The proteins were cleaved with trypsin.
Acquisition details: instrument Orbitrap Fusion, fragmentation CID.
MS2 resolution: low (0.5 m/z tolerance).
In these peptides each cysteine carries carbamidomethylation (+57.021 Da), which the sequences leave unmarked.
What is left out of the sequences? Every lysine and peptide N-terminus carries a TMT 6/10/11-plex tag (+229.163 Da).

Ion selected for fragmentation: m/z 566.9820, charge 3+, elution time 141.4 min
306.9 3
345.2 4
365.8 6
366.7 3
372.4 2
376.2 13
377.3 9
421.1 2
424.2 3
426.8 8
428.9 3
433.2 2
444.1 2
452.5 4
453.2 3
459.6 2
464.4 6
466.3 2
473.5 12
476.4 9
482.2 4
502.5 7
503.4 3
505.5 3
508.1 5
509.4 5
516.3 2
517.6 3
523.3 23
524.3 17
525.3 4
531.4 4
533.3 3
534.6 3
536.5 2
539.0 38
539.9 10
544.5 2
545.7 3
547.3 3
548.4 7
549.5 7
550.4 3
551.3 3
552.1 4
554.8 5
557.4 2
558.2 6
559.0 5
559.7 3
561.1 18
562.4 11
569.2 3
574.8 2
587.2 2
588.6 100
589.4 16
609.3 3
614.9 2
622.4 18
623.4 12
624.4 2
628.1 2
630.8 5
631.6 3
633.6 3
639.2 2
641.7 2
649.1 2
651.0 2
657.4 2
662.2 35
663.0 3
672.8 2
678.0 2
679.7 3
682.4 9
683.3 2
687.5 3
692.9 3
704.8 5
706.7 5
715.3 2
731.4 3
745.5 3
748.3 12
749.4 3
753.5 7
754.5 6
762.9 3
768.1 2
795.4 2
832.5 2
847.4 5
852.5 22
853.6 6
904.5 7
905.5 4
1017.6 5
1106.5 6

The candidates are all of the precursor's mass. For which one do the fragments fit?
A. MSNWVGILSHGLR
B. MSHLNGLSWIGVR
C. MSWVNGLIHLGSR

Option A, MSNWVGILSHGLR. Matching the b and y ions to the spectrum gives 16 for A, 5 for B and 10 for C.

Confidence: 99%
Marked peaks:
- y3, 345.2
- y6, 682.4
- y8, 852.5
- y8++, 426.8
- y9++, 476.4
- b3, 562.4
- b4, 748.3
- b5, 847.4
- b6, 904.5
- b7, 1017.6
- b4-NH3, 731.4
- y6 iso1, 683.3
- b4 iso1, 749.4
- y8 iso1, 853.6
- b6 iso1, 905.5